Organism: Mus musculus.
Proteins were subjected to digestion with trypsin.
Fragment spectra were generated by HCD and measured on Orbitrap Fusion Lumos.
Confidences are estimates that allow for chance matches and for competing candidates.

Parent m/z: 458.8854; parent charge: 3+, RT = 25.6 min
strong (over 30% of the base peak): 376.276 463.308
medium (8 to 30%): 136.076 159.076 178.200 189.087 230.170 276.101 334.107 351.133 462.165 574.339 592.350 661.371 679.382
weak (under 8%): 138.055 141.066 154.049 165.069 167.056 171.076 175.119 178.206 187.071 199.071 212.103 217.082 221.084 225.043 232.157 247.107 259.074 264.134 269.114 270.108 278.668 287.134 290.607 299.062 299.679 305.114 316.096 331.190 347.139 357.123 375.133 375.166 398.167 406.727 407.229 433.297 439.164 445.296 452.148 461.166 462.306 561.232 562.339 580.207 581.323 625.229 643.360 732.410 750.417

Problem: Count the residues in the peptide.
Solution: The peptide is 10 residues long.

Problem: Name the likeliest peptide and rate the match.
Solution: DAM[Oxidation]QYASESK[TMT6plex]
Posterior probability: 99%

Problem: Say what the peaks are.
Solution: 136.076 (Imm-Y) | 159.076 (a2) | 187.071 (b2) | 189.087 (SE-CO internal) | 199.071 (SE-H2O internal) | 217.082 (SE internal) | 230.170 (tag ion) | 232.157 (y2++) | 270.108 (b3-CH4SO) | 276.101 (M[Oxidation]Q internal) | 316.096 (b3-H2O) | 331.190 (y4-H2O++) | 334.107 (b3) | 347.139 (AM[Oxidation]Q internal) | 376.276 (y1) | 398.167 (b4-CH4SO) | 439.164 (M[Oxidation]QY internal) | 445.296 (y2-H2O) | 462.165 (b4) | 463.308 (y2) | 561.232 (b5-CH4SO) | 574.339 (y3-H2O) | 592.350 (y3) | 625.229 (b5) | 661.371 (y4-H2O) | 679.382 (y4) | 732.410 (y5-H2O) | 750.417 (y5)

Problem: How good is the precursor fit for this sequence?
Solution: From the calculated m/z, 458.8851, an error of +0.6 ppm follows.

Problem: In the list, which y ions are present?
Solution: y1, y2, y3, y4 and y5.

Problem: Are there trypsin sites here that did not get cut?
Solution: Count: 0.

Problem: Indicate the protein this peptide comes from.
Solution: Clathrin heavy chain 1 (Cltc, Q68FD5), residues 1536 to 1545; the same sequence is also encoded elsewhere (other genes: 1).